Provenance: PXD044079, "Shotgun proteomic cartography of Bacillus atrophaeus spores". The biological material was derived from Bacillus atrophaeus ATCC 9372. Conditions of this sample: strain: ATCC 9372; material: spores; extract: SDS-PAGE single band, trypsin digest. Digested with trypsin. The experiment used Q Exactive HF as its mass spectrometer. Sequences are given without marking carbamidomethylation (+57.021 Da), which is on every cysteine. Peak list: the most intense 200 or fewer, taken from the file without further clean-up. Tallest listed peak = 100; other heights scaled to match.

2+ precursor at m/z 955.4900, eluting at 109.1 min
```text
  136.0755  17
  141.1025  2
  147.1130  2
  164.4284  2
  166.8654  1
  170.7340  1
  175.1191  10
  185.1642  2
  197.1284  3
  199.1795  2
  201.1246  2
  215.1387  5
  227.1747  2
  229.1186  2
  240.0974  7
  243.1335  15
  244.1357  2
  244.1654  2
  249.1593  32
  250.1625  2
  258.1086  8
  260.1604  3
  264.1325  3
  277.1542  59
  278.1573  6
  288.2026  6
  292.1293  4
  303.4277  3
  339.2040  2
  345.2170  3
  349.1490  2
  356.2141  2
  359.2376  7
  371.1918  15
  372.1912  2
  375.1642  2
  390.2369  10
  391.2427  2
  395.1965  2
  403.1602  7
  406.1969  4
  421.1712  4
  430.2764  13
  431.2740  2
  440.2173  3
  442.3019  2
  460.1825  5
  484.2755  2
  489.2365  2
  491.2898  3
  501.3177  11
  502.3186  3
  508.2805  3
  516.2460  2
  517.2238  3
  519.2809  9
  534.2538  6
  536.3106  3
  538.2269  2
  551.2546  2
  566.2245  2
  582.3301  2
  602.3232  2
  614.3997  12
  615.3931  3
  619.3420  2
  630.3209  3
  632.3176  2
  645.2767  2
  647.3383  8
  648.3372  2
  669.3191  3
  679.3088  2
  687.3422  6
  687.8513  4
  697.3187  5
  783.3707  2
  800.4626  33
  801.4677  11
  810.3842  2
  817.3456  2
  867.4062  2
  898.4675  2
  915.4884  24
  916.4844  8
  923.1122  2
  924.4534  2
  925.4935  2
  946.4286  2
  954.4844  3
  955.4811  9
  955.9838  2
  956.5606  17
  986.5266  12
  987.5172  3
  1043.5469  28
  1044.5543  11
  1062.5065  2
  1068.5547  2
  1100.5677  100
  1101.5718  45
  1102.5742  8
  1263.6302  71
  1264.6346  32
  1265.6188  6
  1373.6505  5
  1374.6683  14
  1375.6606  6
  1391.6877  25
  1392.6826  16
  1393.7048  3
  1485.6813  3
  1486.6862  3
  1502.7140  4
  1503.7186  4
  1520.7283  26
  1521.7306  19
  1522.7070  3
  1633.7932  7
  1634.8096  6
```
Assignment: YLIEQYGGADGELAAALR, secure, 99%
Modifications: none; Molecular formula: C85H132N22O28; Mass error: +3.8 ppm; Explained intensity: 82%; Cleavages seen: 15 of 17; Protein: Component of the inner spore coat (BATR1942_01040, A0ABM5LTI7); Precursor neutral mass: 1908.965 Da
Annotation: imm. Y at 136.0755, y1 at 175.1191, LI-CO internal at 199.1795, IE-CO internal at 215.1387, LI internal at 227.1747, EQ-H2O internal at 240.0974, IE internal at 243.1335, IE internal iso1 at 244.1357, a2 at 249.1593, a2 iso1 at 250.1625, EQ internal at 258.1086, QY-CO internal at 264.1325, b2 at 277.1542, b2 iso1 at 278.1573, y2 at 288.2026, QY internal at 292.1293, QYG internal at 349.1490, y3 at 359.2376, IEQ internal at 371.1918, IEQ internal iso1 at 372.1912, b3 at 390.2369, b3 iso1 at 391.2427, EQY-H2O internal at 403.1602, EQY internal at 421.1712, y4 at 430.2764, LIEQ internal at 484.2755, y5 at 501.3177, y5 iso1 at 502.3186, b4 at 519.2809, IEQY internal at 534.2538, y6 at 614.3997, a5 at 619.3420, y13++ at 632.3176, b5 at 647.3383, b5 iso1 at 648.3372, y14-H2O++ at 687.3422, y8 at 800.4626, y8 iso1 at 801.4677, y9-NH3 at 898.4675, y9 at 915.4884, y9 iso1 at 916.4844, b8 at 924.4534, precursor++ at 955.4811, precursor++ iso1 at 955.9838, y10 at 986.5266, y11 at 1043.5469, y11 iso1 at 1044.5543, y12 at 1100.5677, y12 iso1 at 1101.5718, y12 iso2 at 1102.5742, y13 at 1263.6302, y13 iso1 at 1264.6346, y14-NH3 at 1374.6683, y14-NH3 iso1 at 1375.6606, y14 at 1391.6877, y14 iso1 at 1392.6826, y15-H2O at 1502.7140, y15-NH3 at 1503.7186, y15 at 1520.7283, y15 iso1 at 1521.7306